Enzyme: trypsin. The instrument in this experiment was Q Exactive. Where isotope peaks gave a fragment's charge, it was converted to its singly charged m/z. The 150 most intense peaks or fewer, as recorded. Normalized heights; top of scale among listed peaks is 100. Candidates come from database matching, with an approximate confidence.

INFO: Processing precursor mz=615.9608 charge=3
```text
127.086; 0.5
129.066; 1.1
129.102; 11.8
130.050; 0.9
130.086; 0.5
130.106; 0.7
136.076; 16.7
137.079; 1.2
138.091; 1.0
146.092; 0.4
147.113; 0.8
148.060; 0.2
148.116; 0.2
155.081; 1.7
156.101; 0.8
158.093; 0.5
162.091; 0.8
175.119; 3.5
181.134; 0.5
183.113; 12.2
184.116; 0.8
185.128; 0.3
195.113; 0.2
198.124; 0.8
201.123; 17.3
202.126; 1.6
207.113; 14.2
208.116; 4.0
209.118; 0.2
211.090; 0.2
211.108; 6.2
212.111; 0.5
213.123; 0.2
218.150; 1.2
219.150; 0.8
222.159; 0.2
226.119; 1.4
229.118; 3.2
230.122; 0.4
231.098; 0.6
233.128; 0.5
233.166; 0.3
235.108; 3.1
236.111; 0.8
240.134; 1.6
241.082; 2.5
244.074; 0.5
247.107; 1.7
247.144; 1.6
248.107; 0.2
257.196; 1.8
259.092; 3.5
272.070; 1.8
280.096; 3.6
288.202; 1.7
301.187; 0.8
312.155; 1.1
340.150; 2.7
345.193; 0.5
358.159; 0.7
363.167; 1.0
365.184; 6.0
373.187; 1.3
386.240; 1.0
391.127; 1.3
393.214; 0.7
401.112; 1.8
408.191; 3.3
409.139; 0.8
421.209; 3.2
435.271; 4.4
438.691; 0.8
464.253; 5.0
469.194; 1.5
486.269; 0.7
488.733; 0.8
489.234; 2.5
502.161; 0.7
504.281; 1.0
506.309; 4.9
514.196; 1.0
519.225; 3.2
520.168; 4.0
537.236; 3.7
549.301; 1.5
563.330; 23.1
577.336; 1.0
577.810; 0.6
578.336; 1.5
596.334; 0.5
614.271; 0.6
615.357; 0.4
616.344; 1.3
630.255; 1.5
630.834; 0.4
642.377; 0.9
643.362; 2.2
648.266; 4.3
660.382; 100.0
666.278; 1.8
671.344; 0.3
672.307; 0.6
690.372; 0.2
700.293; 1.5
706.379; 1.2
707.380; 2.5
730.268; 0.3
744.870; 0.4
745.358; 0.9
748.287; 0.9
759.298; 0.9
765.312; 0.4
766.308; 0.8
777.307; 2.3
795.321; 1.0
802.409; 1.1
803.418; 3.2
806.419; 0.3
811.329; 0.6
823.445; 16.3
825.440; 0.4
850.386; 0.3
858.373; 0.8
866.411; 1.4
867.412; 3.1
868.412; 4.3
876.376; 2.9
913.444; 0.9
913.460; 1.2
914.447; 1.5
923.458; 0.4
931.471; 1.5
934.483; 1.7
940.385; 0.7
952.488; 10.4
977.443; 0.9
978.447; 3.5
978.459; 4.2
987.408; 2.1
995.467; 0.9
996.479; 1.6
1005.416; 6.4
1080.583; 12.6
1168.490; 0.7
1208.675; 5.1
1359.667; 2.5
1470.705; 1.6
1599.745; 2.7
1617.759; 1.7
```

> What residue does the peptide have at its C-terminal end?
It is arginine (R).

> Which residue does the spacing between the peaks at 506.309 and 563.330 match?
The distance between the peaks is 57.021, which fits the residue mass of glycine (G), 57.021.

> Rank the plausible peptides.
EVEEC(+47.98)KKEYPGAFIR, highly likely

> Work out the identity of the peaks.
y(1) 175.12, y(2) 288.20, y(3) 435.27, y(4) 506.31, y(5) 563.33, y(6) 660.38, y(7) 823.45, y(8) 952.49, y(9) 1080.58, y(10) 1208.68, y(11) 1359.67, y(13) 1617.76, b(2) 229.12, b(3) 358.16, y(1)-NH3 158.09, y(6)-NH3 643.36, y(7)-NH3 806.42, y(8)-H2O 934.48, y(10)-NH3^2 596.33, y(12)-H2O 1470.71, y(13)-H2O 1599.75, b(2)-H2O 211.11, b(3)-H2O 340.15, b(4)-H2O 469.19, b(6)-H2O 748.29, b(7)-H2O 876.38, b(7)-H2O^2 438.69, b(8)-H2O 1005.42, b(9)-H2O 1168.49, a(2) 201.12, internal PG-CO 127.09, internal GA 129.07, internal PG 155.08, internal PGA 226.12, internal EE-CO 231.10, internal EE-H2O 241.08, internal KK 257.20, internal EE 259.09, internal C(+47.98)K 280.10, internal PGAF 373.19, internal KKE 386.24, internal EC(+47.98)K-H2O 391.13, internal C(+47.98)KK 408.19, internal EC(+47.98)K 409.14, internal KEY 421.21, internal PGAFI 486.27, internal EC(+47.98)KK 537.24, internal KKEY 549.30, imm(Y) 136.08, imm(Y) iso1 137.08, a(2) iso1 202.13, b(2)-H2O iso1 212.11, b(2) iso1 230.12

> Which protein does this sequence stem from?
Ribulose bisphosphate carboxylase small subunit 2B, chloroplastic (RBCS-2B, P10797), residues 141 to 155; the same sequence is also encoded elsewhere (other genes: 4).